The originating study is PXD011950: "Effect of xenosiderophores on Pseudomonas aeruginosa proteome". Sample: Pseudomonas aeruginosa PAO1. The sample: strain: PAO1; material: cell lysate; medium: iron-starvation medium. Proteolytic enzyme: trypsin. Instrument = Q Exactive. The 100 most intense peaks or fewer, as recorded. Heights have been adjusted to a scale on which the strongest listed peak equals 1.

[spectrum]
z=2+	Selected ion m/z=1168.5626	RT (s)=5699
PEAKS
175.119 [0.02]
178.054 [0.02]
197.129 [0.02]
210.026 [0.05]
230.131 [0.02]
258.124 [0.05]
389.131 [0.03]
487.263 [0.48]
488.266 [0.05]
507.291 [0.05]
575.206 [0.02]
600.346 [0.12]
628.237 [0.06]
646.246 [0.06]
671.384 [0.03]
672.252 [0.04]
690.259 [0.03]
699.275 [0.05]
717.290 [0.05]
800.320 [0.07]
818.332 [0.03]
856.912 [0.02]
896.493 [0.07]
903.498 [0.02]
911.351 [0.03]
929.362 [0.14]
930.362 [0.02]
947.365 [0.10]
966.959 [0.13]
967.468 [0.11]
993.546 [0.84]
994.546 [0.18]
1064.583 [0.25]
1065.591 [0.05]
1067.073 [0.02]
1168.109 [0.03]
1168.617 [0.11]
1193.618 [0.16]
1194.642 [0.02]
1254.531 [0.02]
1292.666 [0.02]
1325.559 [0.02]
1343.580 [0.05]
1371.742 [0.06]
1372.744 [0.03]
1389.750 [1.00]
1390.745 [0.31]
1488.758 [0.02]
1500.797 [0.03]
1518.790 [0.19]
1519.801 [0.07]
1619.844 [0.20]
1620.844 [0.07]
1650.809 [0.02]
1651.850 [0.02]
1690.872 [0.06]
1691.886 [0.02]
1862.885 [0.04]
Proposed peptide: AWTDGDATEPVEAPPQALPGSAR
Confidence: 99%
Mods: none | Molecular formula: C101H154N28O36 | Monoisotopic mass: 2335.1081 Da | Mass error: +1.1 ppm | Share of listed intensity explained: 86% | Bond coverage: 13 of 22 | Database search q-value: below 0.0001 | Protein's organism: Pseudomonas aeruginosa
What each peak is:
m/z 175.119: y(1)
m/z 197.129: int. PV
m/z 230.131: a(2)
m/z 258.124: b(2)
m/z 389.131: int. TDGD
m/z 487.263: y(5)
m/z 488.266: y(5)+i
m/z 507.291: int. PPQAL
m/z 600.346: y(6)
m/z 628.237: b(6)-H2O
m/z 646.246: b(6)
m/z 671.384: y(7)
m/z 699.275: b(7)-H2O
m/z 717.290: b(7)
m/z 800.320: b(8)-H2O
m/z 818.332: b(8)
m/z 896.493: y(9)
m/z 929.362: b(9)-H2O
m/z 930.362: b(9)-H2O+i
m/z 947.365: b(9)
m/z 993.546: y(10)
m/z 994.546: y(10)+i
m/z 1064.583: y(11)
m/z 1065.591: y(11)+i
m/z 1193.618: y(12)
m/z 1254.531: b(12)-H2O
m/z 1325.559: b(13)-H2O
m/z 1343.580: b(13)
m/z 1371.742: y(14)-H2O
m/z 1372.744: y(14)-H2O+i
m/z 1389.750: y(14)
m/z 1390.745: y(14)+i
m/z 1518.790: y(15)
m/z 1519.801: y(15)+i
m/z 1619.844: y(16)
m/z 1620.844: y(16)+i
m/z 1690.872: y(17)
m/z 1691.886: y(17)+i